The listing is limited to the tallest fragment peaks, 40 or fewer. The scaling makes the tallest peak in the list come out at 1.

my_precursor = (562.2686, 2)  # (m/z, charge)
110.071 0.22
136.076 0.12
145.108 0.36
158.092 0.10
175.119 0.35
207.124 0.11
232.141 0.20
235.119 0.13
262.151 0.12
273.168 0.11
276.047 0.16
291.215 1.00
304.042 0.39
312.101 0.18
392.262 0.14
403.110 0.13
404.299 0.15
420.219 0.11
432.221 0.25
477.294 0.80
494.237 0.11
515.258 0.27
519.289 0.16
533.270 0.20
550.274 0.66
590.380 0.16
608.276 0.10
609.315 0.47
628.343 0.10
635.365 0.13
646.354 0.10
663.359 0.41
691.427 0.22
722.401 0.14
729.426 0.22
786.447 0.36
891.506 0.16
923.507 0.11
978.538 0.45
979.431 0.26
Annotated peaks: 175.119 y1 +R, 262.151 y2 +S, 158.092 y1-NH3, 145.108 whole tag
Potential peptides:
  [+144.1021]-C[+57.0215]LWEESR | 90%
Modifications: an iTRAQ 4-plex tag on the N-terminus and carbamidomethylation on C1; Calculated mass: 1122.5250 Da; Mass error: -2.1 ppm; Intensity explained: 9%; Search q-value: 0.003; Residues the ladder does not order: C1-E5

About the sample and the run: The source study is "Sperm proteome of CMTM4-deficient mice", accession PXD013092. The material is from Mus musculus. Experimental condition: material: sperm; itraq mix: Cmtm4 knockout and wild type. Protease for the digest: trypsin. The mass spectrometer was Q Exactive.